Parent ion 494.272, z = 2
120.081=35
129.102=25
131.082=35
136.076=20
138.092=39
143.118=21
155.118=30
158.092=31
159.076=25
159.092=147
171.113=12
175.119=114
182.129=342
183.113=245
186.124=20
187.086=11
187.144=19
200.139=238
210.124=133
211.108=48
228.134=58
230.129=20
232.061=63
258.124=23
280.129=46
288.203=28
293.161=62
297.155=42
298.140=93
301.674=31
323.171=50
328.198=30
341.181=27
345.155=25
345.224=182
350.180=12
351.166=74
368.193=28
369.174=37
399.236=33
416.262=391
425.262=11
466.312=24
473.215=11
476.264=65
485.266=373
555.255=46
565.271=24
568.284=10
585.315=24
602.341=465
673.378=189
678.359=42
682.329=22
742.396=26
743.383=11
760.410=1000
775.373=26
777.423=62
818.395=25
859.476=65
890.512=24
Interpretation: QVSAWAGLR - 99%
Elemental formula: C44H70N14O12 | Calculated mass: 986.5298 Da | Share of listed intensity explained: 75% | Bond coverage: 8 of 8 | Protein: Mucosal addressin cell adhesion molecule 1 (MADCAM1, Q13477) | Organism: Homo sapiens | Precursor neutral mass: 986.529 Da
Peaks accounted for:
y1+ 175.119
y2+ 288.203
y3+ 345.224
y4+ 416.262
y5+ 602.341
y5++ 301.674
y6+ 673.378
y7+ 760.410
y8+ 859.476
b2+ 228.134
y1-NH3+ 158.092
y3-NH3+ 328.198
y4-NH3+ 399.236
y5-NH3+ 585.315
y5-NH3++ 293.161
y7-H2O+ 742.396
y7-NH3+ 743.383
b2-H2O+ 210.124
b2-NH3+ 211.108
b3-H2O+ 297.155
b3-NH3+ 298.140
b4-H2O+ 368.193
b4-NH3+ 369.174
b5-NH3+ 555.255
b7-H2O+ 682.329
a2+ 200.139
p-H2O++ 485.266
internal-SA-CO 131.082
internal-GL-CO 143.118
internal-SA 159.076
internal-GL 171.113
internal-AW-CO 230.129
internal-AW 258.124
internal-SAW 345.155
imm. W 159.092

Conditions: Sample organism: Homo sapiens. Note that fragmentation was by HCD.